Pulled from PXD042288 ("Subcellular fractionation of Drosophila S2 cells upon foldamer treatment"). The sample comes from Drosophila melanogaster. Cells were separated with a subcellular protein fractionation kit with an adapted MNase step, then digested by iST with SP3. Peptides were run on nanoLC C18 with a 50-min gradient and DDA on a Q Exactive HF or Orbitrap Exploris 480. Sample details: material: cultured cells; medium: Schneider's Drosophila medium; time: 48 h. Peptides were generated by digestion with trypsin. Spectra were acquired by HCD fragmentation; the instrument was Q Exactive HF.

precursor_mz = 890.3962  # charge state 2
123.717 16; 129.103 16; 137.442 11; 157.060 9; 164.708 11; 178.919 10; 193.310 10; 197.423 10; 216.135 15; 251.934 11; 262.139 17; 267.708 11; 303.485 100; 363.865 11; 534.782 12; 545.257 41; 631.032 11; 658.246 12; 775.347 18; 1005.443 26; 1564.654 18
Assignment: SKSDEDITEETPADDK (90%)
Calculated monoisotopic mass: 1778.7694 Da
Precursor error: +4.7 ppm
Share of listed intensity explained: 38%
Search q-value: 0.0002
Protein's organism: Drosophila melanogaster
Measured neutral mass: 1778.778 Da
Stretches of unproven order: S1-K2, S3-I7, T8-E9, E10-T11, P12-D14, D15-K16
Ion assignments:
129.103: y(1)-H2O
216.135: b(2)
262.139: y(2)
545.257: y(5)
775.347: b(7)
1005.443: b(9)
1564.654: y(14)